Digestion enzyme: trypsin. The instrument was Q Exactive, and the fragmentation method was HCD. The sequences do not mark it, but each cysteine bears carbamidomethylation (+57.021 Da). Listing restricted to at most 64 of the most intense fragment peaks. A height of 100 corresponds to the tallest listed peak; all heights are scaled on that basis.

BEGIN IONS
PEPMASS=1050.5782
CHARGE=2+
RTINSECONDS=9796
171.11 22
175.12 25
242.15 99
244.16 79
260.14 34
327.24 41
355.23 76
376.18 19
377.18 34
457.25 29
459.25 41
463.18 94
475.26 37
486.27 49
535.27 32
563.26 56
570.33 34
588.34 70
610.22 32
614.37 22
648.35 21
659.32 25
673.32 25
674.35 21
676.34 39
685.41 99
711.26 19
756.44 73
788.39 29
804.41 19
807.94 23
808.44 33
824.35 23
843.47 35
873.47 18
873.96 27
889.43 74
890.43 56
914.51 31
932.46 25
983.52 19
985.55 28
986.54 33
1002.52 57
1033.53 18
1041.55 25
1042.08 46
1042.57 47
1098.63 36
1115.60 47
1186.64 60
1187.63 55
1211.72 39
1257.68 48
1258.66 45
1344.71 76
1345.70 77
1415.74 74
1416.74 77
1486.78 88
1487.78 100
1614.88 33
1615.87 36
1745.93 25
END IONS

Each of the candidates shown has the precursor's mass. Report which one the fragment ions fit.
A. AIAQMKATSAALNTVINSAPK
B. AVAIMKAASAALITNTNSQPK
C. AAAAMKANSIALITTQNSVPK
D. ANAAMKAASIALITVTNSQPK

Result: B, AVAIMKAASAALITNTNSQPK.

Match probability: 99%
Explained peaks: b2 = 171.11 | b3 = 242.15 | y2 = 244.16 | internal MK = 260.14 | a4 = 327.24 | b4 = 355.23 | y4 = 459.25 | b5 = 486.27 | b6 = 614.37 | y6 = 674.35 | b7 = 685.41 | b8 = 756.44 | y7 = 788.39 | y16(2+) = 807.94 | y16(2+) iso1 = 808.44 | b9 = 843.47 | y17(2+) = 873.47 | y8 = 889.43 | b10 = 914.51 | b11 = 985.55 | y9 = 1002.52 | b12 = 1098.63 | y10 = 1115.60 | y11 = 1186.64 | b13 = 1211.72 | y12 = 1257.68 | y13 = 1344.71 | y13 iso1 = 1345.70 | y14 = 1415.74 | y14 iso1 = 1416.74 | y15 = 1486.78 | y15 iso1 = 1487.78 | y16 = 1614.88 | y17 = 1745.93